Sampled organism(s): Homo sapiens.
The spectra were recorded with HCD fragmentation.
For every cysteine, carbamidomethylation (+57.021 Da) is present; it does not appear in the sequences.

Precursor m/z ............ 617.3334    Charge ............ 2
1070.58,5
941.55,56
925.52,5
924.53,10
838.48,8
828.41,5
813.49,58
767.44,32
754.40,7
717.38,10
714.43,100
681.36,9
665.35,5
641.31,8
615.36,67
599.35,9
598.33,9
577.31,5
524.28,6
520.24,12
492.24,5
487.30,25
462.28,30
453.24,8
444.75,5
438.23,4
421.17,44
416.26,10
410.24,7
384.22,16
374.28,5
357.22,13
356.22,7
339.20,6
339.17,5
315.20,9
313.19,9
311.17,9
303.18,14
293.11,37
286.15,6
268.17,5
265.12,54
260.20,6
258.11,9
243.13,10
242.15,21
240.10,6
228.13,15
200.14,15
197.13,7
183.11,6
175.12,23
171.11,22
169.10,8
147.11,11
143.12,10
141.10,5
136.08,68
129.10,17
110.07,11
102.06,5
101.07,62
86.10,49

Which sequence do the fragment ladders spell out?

Converting the precursor at m/z 617.3334 (2+) to neutral mass gives 1232.652 Da.

Beginning at water plus a proton (19.018), read the y ions from the C-terminus:
y1 175.12: +156.10 = R
y2 303.18: +128.06 = Q
y3 416.26: +113.08 = L/I
y4 487.30: +71.04 = A
y5 615.36: +128.06 = Q
y6 714.43: +99.07 = V
y7 813.49: +99.06 = V
y8 941.55: +128.06 = Q
Intact peptide (MH+) less the final y ion: 292.11 = possibly E + Y (order not shown)

b ions: N-terminus first, starting mass one proton (1.007):
b2 293.11: +292.10 = possibly E + Y (order not shown)
b3 421.17: +128.06 = Q
b4 520.24: +99.07 = V

Putting the steps together: [292.10 Da]QVVQALQR. This is not a full sequence. Mass does not tell L from I, so L stands for either.

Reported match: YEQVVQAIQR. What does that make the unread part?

The gap of 292.10 is YE, calculated 292.106.
Its calculated mass is 1232.651 Da, and the precursor gives 1232.652.

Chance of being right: 0.99
Peak annotations: 175.12 -> y1; 303.18 -> y2; 416.26 -> y3; 487.30 -> y4; 615.36 -> y5; 714.43 -> y6; 813.49 -> y7; 941.55 -> y8; 293.11 -> b2; 421.17 -> b3; 520.24 -> b4; 286.15 -> y2-NH3; 598.33 -> y5-NH3; 924.53 -> y8-NH3; 265.12 -> a2; 492.24 -> a4; 200.14 -> internal QV-CO; 228.13 -> internal QV; 240.10 -> internal EQ-H2O; 242.15 -> internal IQ; 258.11 -> internal EQ; 313.19 -> internal QAI; 86.10 -> imm(L/I); 101.07 -> imm(Q); 102.06 -> imm(E); 136.08 -> imm(Y)